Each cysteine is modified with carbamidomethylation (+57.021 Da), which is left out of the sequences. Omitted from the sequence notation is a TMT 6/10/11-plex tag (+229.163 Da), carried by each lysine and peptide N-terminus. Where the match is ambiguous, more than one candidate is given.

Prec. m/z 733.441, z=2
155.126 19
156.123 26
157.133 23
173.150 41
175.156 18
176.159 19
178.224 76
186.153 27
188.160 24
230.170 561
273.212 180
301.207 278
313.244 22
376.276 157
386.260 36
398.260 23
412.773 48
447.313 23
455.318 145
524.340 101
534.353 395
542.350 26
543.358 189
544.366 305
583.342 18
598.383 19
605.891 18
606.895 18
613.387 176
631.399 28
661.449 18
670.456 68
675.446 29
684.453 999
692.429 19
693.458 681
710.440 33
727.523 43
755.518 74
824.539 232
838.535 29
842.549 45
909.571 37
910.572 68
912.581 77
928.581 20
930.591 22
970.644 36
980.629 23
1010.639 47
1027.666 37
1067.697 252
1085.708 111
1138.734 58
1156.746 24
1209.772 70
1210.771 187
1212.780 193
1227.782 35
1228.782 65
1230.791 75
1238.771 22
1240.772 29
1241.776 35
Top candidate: APKS[Phospho]PAK, 0.99
Calculated monoisotopic mass: 1464.8674 Da; Bond coverage: 6 of 6
Ion assignments: 230.17 -> tag ion; 273.21 -> a1; 301.21 -> b1; 376.28 -> y1; 398.26 -> b2; 412.77 -> b4-98^2; 447.31 -> y2; 455.32 -> PK internal; 534.35 -> y6-98^2; 544.37 -> y3; 583.34 -> y6^2; 613.39 -> y4-98; 684.45 -> parent-98^2; 727.52 -> a3; 755.52 -> b3; 824.54 -> b4-98; 970.64 -> y5-98; 1067.70 -> y6-98

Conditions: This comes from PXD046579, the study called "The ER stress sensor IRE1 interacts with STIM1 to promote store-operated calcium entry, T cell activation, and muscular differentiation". This one is from Mus musculus. Sample conditions: strain: mouse embryonic fibroblasts; material: cells; medium: 25 mM glucose medium; extract: Fe-NTA phosphopeptide enrichment; mixed genotypes: IRE1 knockout and IRE1 knockout with IRE1-HA re-expression. The sample was digested using trypsin. These are HCD spectra acquired on Orbitrap Fusion Lumos.